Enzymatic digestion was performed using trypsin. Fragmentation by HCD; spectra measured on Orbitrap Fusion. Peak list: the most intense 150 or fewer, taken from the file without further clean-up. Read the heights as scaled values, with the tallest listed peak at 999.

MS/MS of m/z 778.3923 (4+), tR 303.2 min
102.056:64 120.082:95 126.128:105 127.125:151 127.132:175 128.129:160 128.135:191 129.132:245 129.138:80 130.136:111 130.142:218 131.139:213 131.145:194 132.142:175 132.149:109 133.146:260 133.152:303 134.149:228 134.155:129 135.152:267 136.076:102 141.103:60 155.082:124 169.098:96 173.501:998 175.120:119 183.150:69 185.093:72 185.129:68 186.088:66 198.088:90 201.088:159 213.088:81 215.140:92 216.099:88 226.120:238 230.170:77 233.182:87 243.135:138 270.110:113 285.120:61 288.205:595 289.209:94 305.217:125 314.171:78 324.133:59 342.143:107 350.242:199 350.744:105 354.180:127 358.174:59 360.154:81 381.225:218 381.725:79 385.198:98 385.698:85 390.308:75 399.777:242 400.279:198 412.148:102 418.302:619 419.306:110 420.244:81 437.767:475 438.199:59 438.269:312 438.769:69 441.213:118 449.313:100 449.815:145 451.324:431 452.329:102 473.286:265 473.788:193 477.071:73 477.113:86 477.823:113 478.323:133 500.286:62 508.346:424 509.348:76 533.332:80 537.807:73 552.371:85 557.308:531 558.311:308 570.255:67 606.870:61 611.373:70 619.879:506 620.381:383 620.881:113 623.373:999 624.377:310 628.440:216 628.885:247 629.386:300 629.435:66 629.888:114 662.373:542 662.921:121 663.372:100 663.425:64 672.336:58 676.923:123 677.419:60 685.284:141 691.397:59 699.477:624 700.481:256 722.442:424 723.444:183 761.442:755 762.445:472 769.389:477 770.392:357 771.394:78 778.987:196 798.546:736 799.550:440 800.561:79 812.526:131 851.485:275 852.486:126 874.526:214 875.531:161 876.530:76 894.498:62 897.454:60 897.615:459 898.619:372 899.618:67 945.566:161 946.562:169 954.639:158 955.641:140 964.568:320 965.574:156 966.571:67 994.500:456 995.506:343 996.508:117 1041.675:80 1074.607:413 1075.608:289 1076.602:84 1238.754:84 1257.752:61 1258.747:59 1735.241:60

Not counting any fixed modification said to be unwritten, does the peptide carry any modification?
Yes. Present: a TMTpro tag on the N-terminus.

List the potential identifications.
(tmtpro)-DLEVLAEIASSPAGQTDDPGAPDGPDLR - 99%

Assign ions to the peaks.
102.056 imm(E), 126.128 reporter ion, 127.125 reporter ion, 127.132 reporter ion, 128.129 reporter ion, 128.135 reporter ion, 129.132 reporter ion, 129.138 reporter ion, 130.136 reporter ion, 130.142 reporter ion, 131.139 reporter ion, 131.145 reporter ion, 132.142 reporter ion, 132.149 reporter ion, 133.146 reporter ion, 133.152 reporter ion, 134.149 reporter ion, 134.155 reporter ion, 135.152 reporter ion, 175.120 y1, 226.120 int(PAG), 270.110 int(DPG), 288.205 y2, 289.209 y2 isotope, 305.217 whole tag, 314.171 int(LAE), 354.180 int(PAGQ), 358.174 int(AGQT), 385.198 y7(2+), 385.698 y7(2+) isotope, 420.244 b1, 438.199 int(PGAPD), 500.286 y4, 533.332 b2, 557.308 y5, 558.311 y5 isotope, 570.255 int(PAGQTD), 662.373 b3, 663.372 b3 isotope, 672.336 y6, 761.442 b4, 762.445 b4 isotope, 769.389 y7, 770.392 y7 isotope, 771.394 y7 2nd isotope, 874.526 b5, 875.531 b5 isotope, 876.530 b5 2nd isotope, 897.454 y9, 945.566 b6, 946.562 b6 isotope, 994.500 y10, 995.506 y10 isotope, 996.508 y10 2nd isotope, 1074.607 b7, 1075.608 b7 isotope, 1076.602 b7 2nd isotope

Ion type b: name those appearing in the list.
b1, b2, b3, b4, b5, b6 and b7.

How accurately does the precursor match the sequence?
The computed m/z is 778.3917; the error is therefore +0.8 ppm.

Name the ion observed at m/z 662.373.
The identity of the m/z 662.373 peak is b3: the first 3 residues (DLE), charge 1+.

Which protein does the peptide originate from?
Protein VAC14 homolog (Vac14, Q80WQ2), residues 462 to 489.